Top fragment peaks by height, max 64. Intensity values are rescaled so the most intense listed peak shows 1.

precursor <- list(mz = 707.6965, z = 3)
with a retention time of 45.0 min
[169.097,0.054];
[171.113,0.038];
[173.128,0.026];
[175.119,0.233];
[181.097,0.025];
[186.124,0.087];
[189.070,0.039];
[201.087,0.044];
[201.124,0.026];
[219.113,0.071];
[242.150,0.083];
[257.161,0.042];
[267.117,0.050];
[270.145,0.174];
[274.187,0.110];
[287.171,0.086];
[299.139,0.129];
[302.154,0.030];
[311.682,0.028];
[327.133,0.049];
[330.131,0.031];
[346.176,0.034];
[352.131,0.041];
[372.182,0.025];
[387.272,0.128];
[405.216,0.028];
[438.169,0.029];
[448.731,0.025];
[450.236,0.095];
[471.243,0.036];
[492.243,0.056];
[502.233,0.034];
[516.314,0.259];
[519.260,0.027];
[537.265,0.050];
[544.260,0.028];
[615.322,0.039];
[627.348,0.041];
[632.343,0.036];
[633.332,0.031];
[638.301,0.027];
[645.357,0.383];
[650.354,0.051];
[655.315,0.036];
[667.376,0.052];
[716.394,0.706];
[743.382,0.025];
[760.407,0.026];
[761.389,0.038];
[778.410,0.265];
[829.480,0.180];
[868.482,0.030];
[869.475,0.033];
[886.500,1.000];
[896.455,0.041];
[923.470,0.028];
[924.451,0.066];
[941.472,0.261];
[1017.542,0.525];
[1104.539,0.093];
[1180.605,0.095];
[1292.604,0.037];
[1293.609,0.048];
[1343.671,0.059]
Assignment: [Carbamidomethyl]-TKYSLQYYMGLAEELVR
How sure: 45%
Competing matches: TK[Carbamidomethyl]YSLQYYMGLAEELVR (prob. 25%)
Identified fragments for the leading candidate: internal-GL (171.113), internal-SL-CO (173.128), y1 (175.119), internal-MG (189.070), internal-AE (201.087), internal-SL (201.124), internal-LQ (242.150), y2-NH3 (257.161), b2-NH3 (270.145), y2 (274.187), b2 (287.171), internal-YY-CO (299.139), internal-MGL (302.154), internal-YY (327.133), internal-AEE (330.131), internal-YMG (352.131), y3 (387.272), internal-LQY (405.216), b3 (450.236), b7^2 (471.243), internal-YSLQ (492.243), y4 (516.314), b4-H2O (519.260), b4 (537.265), b8-NH3^2 (544.260), y5-H2O (627.348), b5-H2O (632.343), b5-NH3 (633.332), y5 (645.357), b5 (650.354), y6 (716.394), b6-H2O (760.407), b6-NH3 (761.389), b6 (778.410), y7 (829.480), y8-H2O (868.482), y8-NH3 (869.475), y8 (886.500), b7-H2O (923.470), b15^2 (924.451), b7 (941.472), y9 (1017.542), b8 (1104.539), y10 (1180.605), b10 (1292.604), b10+i (1293.609), y11 (1343.671)

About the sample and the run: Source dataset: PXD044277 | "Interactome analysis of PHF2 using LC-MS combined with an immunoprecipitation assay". The sample is from Homo sapiens. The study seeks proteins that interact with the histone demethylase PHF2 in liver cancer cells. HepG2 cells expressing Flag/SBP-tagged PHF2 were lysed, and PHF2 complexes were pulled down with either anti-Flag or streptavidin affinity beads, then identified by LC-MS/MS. Sample conditions: strain: HepG2; material: cells; genotype: overexpression of Flag/SBP-tagged PHF2; extract: streptavidin affinity pull-down; treatment: bait: Flag/SBP-PHF2. Digestion of the proteins employed trypsin. Setup: Q Exactive, HCD.